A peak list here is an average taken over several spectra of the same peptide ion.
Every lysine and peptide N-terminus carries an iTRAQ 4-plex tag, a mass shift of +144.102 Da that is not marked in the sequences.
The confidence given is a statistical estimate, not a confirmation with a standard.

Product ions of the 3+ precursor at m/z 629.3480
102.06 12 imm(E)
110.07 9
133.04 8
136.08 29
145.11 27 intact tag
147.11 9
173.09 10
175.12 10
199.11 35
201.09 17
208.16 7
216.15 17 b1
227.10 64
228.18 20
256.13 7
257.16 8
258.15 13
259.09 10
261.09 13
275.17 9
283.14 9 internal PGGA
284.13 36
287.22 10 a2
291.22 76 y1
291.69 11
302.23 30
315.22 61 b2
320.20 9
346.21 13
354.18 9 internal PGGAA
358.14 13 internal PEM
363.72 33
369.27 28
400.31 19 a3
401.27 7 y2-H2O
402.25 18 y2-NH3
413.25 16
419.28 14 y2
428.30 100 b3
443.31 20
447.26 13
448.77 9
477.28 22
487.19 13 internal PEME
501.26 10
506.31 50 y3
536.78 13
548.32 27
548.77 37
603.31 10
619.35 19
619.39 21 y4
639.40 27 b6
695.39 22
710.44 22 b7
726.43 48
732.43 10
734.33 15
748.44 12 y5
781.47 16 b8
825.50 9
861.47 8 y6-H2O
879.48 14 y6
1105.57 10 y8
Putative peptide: AVLPGGAAPEMELSQK (prob. 0.99)
Modified residues: only the fixed ones
Chemical formula: C77[13C]6H140N20[15N]2O25S
Monoisotopic mass: 1885.0223 Da

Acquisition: The origin of the sample is Plasmodium falciparum. Ion dissociation was performed by HCD.